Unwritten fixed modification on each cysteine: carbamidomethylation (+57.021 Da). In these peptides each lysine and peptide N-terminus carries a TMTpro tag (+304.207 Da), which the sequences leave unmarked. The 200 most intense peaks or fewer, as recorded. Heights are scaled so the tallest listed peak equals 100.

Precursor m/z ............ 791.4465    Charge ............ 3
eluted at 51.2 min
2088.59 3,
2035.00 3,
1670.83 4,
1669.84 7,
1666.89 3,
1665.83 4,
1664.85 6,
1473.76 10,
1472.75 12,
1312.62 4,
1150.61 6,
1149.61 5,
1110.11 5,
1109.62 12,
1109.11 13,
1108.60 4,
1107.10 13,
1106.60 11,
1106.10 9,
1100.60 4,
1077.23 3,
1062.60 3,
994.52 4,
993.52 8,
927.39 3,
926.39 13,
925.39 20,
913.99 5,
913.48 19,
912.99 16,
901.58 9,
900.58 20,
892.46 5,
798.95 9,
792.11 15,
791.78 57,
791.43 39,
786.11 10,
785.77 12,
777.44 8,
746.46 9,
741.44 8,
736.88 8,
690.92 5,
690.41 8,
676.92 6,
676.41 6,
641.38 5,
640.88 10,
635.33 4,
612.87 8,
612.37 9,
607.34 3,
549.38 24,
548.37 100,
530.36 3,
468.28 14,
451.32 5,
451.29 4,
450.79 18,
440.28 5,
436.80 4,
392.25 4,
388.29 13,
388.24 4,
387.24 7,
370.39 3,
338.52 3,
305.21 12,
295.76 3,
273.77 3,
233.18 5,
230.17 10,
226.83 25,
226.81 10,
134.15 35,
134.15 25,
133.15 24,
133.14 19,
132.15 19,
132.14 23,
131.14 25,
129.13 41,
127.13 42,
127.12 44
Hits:
- YKPPEGVTDNDPK	99%
PTMs: only the fixed ones
Formula: C88[13C]21H173N19[15N]6O32
Theoretical neutral mass: 2371.3205 Da
Precursor mass error: -1.2 ppm
Explained intensity: 63%
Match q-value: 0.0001
Residues the ladder does not order: P3-E5, N10-D11
Annotation: 451.32 [y1] | 548.37 [y2] | 777.44 [y4] | 892.46 [y5] | 993.52 [y6] | 1149.61 [y8] | 1472.75 [y11] | 736.88 [y11^2] | 468.28 [b1] | 900.58 [b2] | 450.79 [b2^2] | 612.37 [b5^2] | 640.88 [b6^2] | 690.41 [b7^2] | 912.99 [b11^2] | 530.36 [y2-18] | 440.28 [a1] | 785.77 [prec-17^3] | 305.21 [tag ion] | 127.12 [reporter ion] | 127.13 [reporter ion] | 129.13 [reporter ion] | 131.14 [reporter ion] | 132.14 [reporter ion] | 132.15 [reporter ion] | 133.14 [reporter ion] | 133.15 [reporter ion] | 134.15 [reporter ion] | 134.15 [reporter ion] | 451.29 [b2^2 M+1] | 549.38 [y2 M+1] | 612.87 [b5^2 M+1] | 641.38 [b6^2 M+1] | 690.92 [b7^2 M+1] | 786.11 [prec-17^3 M+1] | 901.58 [b2 M+1] | 913.48 [b11^2 M+1] | 913.99 [b11^2 M+2] | 994.52 [y6 M+1] | 1150.61 [y8 M+1] | 1473.76 [y11 M+1]

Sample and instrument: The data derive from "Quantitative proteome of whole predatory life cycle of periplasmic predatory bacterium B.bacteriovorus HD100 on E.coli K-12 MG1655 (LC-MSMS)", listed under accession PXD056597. The biological source of the sample is Bdellovibrio bacteriovorus HD100. The sample: strain: HD100 and K-12 MG1655; material: cell pellet; genotype: wild type; medium: Ca/HEPES buffer. Enzyme used for proteolysis: trypsin. The peptides were measured on Orbitrap Fusion Lumos.